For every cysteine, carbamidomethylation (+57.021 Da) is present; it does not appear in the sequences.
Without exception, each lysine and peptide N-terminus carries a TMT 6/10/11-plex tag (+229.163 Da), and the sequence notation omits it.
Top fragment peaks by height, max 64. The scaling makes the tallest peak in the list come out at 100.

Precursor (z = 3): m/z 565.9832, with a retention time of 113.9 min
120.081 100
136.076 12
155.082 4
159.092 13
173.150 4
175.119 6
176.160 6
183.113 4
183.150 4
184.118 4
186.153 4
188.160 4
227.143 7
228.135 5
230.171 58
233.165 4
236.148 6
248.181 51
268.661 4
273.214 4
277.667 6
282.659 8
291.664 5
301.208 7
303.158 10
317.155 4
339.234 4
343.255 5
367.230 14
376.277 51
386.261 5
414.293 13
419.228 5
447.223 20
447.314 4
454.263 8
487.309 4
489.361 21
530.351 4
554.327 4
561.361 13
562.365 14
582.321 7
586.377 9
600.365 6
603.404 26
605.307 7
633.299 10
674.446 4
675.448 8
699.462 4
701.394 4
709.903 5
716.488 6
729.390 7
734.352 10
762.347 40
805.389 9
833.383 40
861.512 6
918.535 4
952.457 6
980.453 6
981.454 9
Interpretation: GCWEAFLNLK (confidence 0.99)
Mods: only the fixed ones | Chemical formula: C73[13C]8H124N16[15N]2O19S | Calculated monoisotopic mass: 1694.9220 Da | Error: +3.4 ppm | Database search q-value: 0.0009 | Protein match: Ankyrin repeat and IBR domain-containing protein 1 (Ankib1, Q6ZPS6) | Taxon: Mus musculus | Order taken from the database: G1-C2
Peak annotations: y1 +K = 376.28; y2 +L = 489.36; y3 +N = 603.40; y4 +L = 716.49; b2 +GC = 447.22; b3 +W = 633.30; b4 +E = 762.35; b5 +A = 833.38; b6 +F = 980.45; y3-NH3 = 586.38; y4-NH3 = 699.46; a2 = 419.23; a3 = 605.31; a4 = 734.35; a5 = 805.39; a6 = 952.46; internal-LN = 228.14; imm. F = 120.08; imm. W = 159.09; tag ion = 230.17

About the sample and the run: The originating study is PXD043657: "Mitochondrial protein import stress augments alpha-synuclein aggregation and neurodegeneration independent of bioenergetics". The material is from Mus musculus. Sample details: material: spinal cord, Triton X-100 insoluble fraction; extract: 0.5% Triton X-100 insoluble fraction. Enzyme: trypsin. Acquisition instrument: Orbitrap Fusion Lumos.